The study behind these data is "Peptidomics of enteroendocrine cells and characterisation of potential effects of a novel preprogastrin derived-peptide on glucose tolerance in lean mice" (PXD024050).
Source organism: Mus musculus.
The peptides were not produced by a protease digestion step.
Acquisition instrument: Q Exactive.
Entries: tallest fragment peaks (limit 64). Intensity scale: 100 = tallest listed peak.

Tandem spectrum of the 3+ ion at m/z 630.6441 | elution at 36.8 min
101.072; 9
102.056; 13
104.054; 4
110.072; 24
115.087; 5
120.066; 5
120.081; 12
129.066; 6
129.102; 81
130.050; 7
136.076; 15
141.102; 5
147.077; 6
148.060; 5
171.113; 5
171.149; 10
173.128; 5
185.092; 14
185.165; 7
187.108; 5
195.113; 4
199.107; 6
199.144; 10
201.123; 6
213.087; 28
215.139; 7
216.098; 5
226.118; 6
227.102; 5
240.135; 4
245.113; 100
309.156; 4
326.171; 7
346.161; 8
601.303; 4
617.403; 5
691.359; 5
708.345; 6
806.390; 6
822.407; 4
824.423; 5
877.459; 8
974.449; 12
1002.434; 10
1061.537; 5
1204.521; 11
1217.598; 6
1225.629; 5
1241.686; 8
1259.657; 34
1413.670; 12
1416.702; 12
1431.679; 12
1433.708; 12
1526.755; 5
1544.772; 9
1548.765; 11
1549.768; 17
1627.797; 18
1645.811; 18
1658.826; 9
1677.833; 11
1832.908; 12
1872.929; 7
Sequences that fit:
1. PDLSSHNNHMAKVLTPE, very high, 98%
Modified residues: none
Elemental formula: C80H128N24O27S
Theoretical neutral mass: 1888.9101 Da
Error: +0.2 ppm
Intensity explained: 49%
Bonds covered: 8 of 16
Source protein: Creatine kinase B-type (Ckb, Q04447)
Residues: 21-37
Taxon: Mus musculus
Neutral mass: 1888.910 Da
Ions assigned: 245.11 = y2 | 213.09 = b2 | 110.07 = H immonium | 1645.81 = b15 | 1627.80 = b15-H2O | 185.09 = a2 | 102.06 = E immonium | 974.45 = a9 | 1431.68 = b13 | 1413.67 = b13-H2O | 1677.83 = y15 | 1204.52 = b11 | 1002.43 = b9 | 1544.77 = b14 | 346.16 = y3 | 130.05 = y1-H2O | 326.17 = b3 | 215.14 = internal LT | 201.12 = internal LS | 199.11 = internal TP | 171.11 = internal TP-CO | 173.13 = internal LS-CO | 1526.76 = b14-H2O | 148.06 = y1 | 227.10 = y2-H2O | 104.05 = M immonium